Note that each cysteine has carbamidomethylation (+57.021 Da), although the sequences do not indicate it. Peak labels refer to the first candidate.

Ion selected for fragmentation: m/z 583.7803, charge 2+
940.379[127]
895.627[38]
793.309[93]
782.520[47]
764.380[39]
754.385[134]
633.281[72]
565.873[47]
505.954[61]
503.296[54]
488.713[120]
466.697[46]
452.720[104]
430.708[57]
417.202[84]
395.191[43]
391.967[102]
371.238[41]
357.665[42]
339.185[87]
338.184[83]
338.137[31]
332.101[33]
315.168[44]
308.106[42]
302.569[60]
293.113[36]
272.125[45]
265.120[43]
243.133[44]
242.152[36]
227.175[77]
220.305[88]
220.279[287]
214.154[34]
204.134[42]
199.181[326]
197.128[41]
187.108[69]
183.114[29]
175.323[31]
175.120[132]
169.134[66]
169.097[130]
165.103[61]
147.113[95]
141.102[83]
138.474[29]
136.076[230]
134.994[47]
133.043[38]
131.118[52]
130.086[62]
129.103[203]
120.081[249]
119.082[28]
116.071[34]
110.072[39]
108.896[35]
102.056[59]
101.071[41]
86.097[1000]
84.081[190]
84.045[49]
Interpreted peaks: 147.113 [y1 +K], 204.134 [y2 +G], 633.281 [y6], 793.309 [y7 +C], 940.379 [y8 +F], 227.175 [b2 +LI], 129.103 [y1-H2O], 130.086 [y1-NH3], 187.108 [y2-NH3], 315.168 [y3-H2O], 199.181 [a2], 332.101 [int CGN], 84.045 [E-H2O immonium], 84.081 [K-NH3 immonium], 86.097 [L/I immonium], 102.056 [E immonium], 120.081 [F immonium], 133.043 [C(cam) immonium]
Best hit: LIFCGNEEGK
ID confidence: almost certain, 99%
Also possible: nothing close
Calculated monoisotopic mass: 1165.5438 Da; Backbone bonds with an ion: 5 of 9; Source protein: ATP-dependent RNA helicase ROK1 (ROK1, P45818); Residues: 349-358; Organism: Saccharomyces cerevisiae; Stretches of unproven order: G5-E8

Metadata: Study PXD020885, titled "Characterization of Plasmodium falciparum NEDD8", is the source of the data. The biological source of the sample is Saccharomyces cerevisiae. Anti-HA immunoprecipitation from yeast lysates; eluates run briefly into a 12% SDS-PAGE gel, single band excised, reduced, alkylated and trypsin digested in-gel, C18 ZipTip desalted; LC-MS/MS on a Q Exactive HF with HCD fragmentation. Protease: trypsin. The spectra come from Q Exactive HF, and fragmentation was by HCD.